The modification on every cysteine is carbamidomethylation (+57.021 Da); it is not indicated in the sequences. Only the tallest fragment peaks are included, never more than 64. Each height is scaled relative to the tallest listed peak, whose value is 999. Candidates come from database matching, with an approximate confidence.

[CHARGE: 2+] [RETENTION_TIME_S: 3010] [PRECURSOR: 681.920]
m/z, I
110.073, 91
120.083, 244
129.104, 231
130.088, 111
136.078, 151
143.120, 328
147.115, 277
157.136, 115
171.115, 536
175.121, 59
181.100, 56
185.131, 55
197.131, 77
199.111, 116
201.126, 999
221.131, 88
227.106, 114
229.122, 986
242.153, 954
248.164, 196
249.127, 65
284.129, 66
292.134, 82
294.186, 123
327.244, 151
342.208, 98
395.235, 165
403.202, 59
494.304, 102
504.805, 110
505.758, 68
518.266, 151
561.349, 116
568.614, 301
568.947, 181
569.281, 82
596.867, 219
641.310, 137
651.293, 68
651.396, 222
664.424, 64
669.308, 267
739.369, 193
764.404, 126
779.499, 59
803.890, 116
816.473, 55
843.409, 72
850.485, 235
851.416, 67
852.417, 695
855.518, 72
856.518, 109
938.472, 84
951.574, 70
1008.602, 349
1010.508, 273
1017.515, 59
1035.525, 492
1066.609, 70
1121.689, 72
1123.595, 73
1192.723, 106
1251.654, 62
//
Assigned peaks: 147.115 -> y1+ | 294.186 -> y2+ | 651.396 -> y5+ | 779.499 -> y6+ | 951.574 -> y8+ | 1008.602 -> y9+ | 504.805 -> y9++ | 1121.689 -> y10+ | 561.349 -> y10++ | 1192.723 -> y11+ | 596.867 -> y11++ | 171.115 -> b2+ | 242.153 -> b3+ | 129.104 -> y1-H2O+ | 130.088 -> y1-NH3+ | 143.120 -> a2+ | 120.083 -> imm(F)
Best hit: AVALGTAKPFLFK (confidence 0.99)
Mods: none | Elemental formula: C67H107N15O15 | Theoretical neutral mass: 1361.8071 Da | Bonds covered: 8 of 12 | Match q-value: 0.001 | Observed mass: 1361.825 Da
Looks chimeric with: IGALCGEAVVFTK, charge 2, m/z 682.87; its peaks: 248.164 -> y2+ | 395.235 -> y3+ | 494.304 -> y4+ | 850.485 -> y8+ | 1010.508 -> y9+ | 1123.595 -> y10+ | 1251.654 -> y12+

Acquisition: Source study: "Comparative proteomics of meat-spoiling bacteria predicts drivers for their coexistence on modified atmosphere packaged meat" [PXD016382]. Sample conditions: material: bacterial cells; medium: meat simulation medium; time: exponential growth phase. Digestion: trypsin. Tandem mass spectra were obtained on Q Exactive HF-X by means of HCD fragmentation.